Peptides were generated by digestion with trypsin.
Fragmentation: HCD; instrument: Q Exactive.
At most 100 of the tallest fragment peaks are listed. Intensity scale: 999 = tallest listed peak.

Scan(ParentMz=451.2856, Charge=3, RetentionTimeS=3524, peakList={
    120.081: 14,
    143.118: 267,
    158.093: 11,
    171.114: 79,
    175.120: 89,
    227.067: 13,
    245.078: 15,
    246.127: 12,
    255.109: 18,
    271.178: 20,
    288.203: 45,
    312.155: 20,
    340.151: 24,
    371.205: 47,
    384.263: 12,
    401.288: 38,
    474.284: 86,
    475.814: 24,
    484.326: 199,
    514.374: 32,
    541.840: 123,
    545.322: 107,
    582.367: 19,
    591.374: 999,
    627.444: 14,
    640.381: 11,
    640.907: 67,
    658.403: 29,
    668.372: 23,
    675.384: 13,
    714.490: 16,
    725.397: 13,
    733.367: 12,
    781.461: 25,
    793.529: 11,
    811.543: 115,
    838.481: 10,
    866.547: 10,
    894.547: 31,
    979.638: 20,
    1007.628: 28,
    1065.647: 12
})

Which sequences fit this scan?
AVVDRPSIILLR
Conf.: 99%

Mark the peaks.
591.374 [y10^2+], 143.118 [a2], 484.326 [y8^2+], 541.840 [y9^2+], 811.543 [y7], 175.120 [y1], 171.114 [b2], 640.907 [y11^2+], 371.205 [int. VDR], 288.203 [y2], 401.288 [y3], 514.374 [y4], 475.814 [y8-NH3^2+], 271.178 [y2-NH3], 582.367 [y10-H2O^2+], 714.490 [y6], 725.397 [b7], 1065.647 [y9-NH3], 384.263 [y3-NH3], 158.093 [y1-NH3], 793.529 [y7-H2O], 838.481 [b8]

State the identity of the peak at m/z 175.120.
The m/z 175.120 peak is y1, meaning the last residue (R), charge 1+.

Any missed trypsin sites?
There are none.

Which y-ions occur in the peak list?
y1, y2, y3, y4, y6, y7, y8, y9, y10 and y11.